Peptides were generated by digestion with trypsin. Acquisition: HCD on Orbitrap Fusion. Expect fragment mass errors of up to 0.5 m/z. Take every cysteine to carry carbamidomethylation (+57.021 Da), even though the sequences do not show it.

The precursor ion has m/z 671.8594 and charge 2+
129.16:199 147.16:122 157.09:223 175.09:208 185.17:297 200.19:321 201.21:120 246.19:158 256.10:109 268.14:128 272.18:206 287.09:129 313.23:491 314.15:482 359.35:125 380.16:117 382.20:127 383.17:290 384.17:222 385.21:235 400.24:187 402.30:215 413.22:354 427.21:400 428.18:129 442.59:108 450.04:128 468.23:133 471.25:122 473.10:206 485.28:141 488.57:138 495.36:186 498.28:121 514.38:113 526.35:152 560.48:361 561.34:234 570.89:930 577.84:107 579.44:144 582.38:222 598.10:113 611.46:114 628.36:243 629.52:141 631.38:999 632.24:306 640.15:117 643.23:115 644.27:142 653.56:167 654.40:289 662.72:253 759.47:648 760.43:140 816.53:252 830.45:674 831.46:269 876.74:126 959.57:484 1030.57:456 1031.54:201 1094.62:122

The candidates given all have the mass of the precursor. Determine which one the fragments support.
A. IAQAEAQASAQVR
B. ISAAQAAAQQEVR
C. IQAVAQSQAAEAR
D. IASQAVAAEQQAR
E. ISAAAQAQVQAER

IAQAEAQASAQVR, candidate A.

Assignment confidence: 0.99
Fragment assignments: 157.09 -> a2 or y1-H2O | 175.09 -> y1 | 185.17 -> b2 | 313.23 -> b3 | 385.21 -> y3-NH3 | 402.30 -> y3 | 485.28 -> a5 | 495.36 -> b5-H2O | 560.48 -> y5 | 631.38 -> y6 | 632.24 -> y6 isotope | 759.47 -> y7 | 760.43 -> y7 isotope | 830.45 -> y8 | 831.46 -> y8 isotope | 959.57 -> y9 | 1030.57 -> y10 | 1031.54 -> y10 isotope